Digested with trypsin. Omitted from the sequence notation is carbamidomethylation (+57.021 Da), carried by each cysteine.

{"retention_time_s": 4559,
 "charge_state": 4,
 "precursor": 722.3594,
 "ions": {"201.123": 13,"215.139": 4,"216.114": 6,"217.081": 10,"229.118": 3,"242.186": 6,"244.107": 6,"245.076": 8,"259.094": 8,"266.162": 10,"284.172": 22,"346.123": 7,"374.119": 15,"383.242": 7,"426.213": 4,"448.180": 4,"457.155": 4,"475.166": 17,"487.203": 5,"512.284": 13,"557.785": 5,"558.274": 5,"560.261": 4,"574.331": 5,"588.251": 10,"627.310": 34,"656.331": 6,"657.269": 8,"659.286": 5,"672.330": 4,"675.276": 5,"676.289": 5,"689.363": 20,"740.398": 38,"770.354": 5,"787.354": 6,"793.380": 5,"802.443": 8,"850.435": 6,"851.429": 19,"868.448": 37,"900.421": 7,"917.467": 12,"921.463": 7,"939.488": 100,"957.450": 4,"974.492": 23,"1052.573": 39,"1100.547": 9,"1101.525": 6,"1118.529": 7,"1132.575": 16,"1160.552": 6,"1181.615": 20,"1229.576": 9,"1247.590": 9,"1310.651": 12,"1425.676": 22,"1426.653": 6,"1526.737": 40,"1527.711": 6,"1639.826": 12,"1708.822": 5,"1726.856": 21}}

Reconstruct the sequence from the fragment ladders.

The precursor is at m/z 722.3594, its charge is 4+, and its neutral mass is 2885.408 Da.

y-ion series, C-terminus onward, starting at 19.018 (water plus a proton):
y2 284.172: +265.154 = a gap that may be H + K (this step gives no order)
y3 383.242: +99.070 = V
y4 512.284: +129.042 = E
y5 627.310: +115.026 = D
y6 740.398: +113.088 = L/I
y7 868.448: +128.050 = Q
y8 939.488: +71.040 = A
y9 1052.573: +113.085 = L/I
y10 1181.615: +129.042 = E
y11 1310.651: +129.036 = E
y12 1425.676: +115.025 = D
y13 1526.737: +101.061 = T
y14 1639.826: +113.089 = L/I
y15 1726.856: +87.030 = S
Whole peptide (MH+) minus the last y ion: 1159.56 = a gap, not read here

Starting from a proton (1.007), the b series reads from the N-terminus:
b2 242.186: +241.179 = a gap that may be K + L/I (this step gives no order)
b(n) 574.331: +332.145 = a gap, not read here
b(n) 689.363: +115.032 = D
b(n) 802.443: +113.080 = L/I
b(n) 917.467: +115.024 = D
b(n) 974.492: +57.025 = G
b(n) 1160.552: +186.060 = W
b(n) 1247.590: +87.038 = S

Sequence with mass gaps: <241.179><332.145>DLDGWSLTDEELAQLDEV<265.154>. L = Leu or Ile.

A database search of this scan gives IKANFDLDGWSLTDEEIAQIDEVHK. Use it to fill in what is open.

241.179 = IK (calculated 241.179)
332.145 = ANF (calculated 332.148)
265.154 = HK (calculated 265.154)
Peptide mass: 2885.408 Da (calculated).

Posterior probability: 99%
Peaks accounted for:
201.123 → int. SL
215.139 → int. LT
216.114 → int. GW-CO
217.081 → int. TD
229.118 → int. DL
242.186 → b2
244.107 → int. GW
245.076 → int. DE
259.094 → int. EE
266.162 → y2-H2O
284.172 → y2
346.123 → int. TDE
374.119 → int. DEE
383.242 → y3
426.213 → y7-NH3^2+
448.180 → int. ANFD
475.166 → int. TDEE
487.203 → int. DEEI
512.284 → y4
574.331 → b5
627.310 → y5
672.330 → b6-NH3
689.363 → b6
740.398 → y6
802.443 → b7
850.435 → y7-H2O
851.429 → y7-NH3
868.448 → y7
917.467 → b8
921.463 → y8-H2O
939.488 → y8
957.450 → b9-NH3
974.492 → b9
1052.573 → y9
1132.575 → a10
1160.552 → b10
1181.615 → y10
1229.576 → b11-H2O
1247.590 → b11
1310.651 → y11
1425.676 → y12
1526.737 → y13
1639.826 → y14
1708.822 → y15-H2O
1726.856 → y15